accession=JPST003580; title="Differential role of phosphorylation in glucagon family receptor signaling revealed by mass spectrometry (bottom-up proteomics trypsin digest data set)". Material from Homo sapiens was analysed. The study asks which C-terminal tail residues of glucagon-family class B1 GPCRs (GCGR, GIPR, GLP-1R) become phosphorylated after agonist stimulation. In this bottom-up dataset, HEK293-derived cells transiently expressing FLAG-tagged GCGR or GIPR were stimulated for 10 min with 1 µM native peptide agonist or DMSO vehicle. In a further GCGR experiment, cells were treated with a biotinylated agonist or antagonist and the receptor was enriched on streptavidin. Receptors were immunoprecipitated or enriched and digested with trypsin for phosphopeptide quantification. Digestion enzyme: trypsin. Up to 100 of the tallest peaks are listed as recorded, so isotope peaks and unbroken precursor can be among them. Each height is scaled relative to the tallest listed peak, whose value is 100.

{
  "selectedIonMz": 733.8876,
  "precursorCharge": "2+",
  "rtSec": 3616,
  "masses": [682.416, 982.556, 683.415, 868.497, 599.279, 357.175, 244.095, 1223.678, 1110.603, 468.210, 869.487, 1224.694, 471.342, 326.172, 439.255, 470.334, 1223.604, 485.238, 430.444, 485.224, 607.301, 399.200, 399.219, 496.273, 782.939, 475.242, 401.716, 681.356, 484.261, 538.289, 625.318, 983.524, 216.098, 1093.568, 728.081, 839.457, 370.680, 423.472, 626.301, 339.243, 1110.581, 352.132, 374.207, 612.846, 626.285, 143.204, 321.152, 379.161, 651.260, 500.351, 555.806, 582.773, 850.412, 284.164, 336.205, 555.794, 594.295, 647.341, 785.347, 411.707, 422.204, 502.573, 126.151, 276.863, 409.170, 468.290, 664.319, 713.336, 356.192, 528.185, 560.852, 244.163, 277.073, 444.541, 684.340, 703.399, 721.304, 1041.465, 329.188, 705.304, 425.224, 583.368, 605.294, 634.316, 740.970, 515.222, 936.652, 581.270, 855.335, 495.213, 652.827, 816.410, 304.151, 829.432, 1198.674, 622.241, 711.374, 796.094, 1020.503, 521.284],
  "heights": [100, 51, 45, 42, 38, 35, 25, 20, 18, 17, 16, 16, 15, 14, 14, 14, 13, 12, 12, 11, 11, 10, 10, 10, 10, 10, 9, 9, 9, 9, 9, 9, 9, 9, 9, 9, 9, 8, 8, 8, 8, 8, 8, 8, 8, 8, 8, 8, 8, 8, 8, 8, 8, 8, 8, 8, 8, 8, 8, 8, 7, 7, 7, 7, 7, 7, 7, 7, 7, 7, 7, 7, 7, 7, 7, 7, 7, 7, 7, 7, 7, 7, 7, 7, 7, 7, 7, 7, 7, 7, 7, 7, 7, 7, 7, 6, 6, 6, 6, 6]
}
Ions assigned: 244.163 y2 +PK, 470.334 y4 +LL, 682.416 y6 +PD, 868.497 y7 +W, 982.556 y8 +N, 1110.603 y9 +Q, 555.806 y9(2+), 1223.678 y10 +L, 244.095 b2 +(cam)-GE, 357.175 b3 +L, 485.238 b4 +Q, 599.279 b5 +N, 785.347 b6 +W, 1223.604 b10, 1093.568 y9-17, 468.210 b4-17, 581.270 b5-18, 216.098 a2, 329.188 a3, 326.172 int(PDL), 356.192 int(LQN), 439.255 int(PDLL), 683.415 y6 13C
Peptide: (cam)-GELQNWPDLLPK
How sure: medium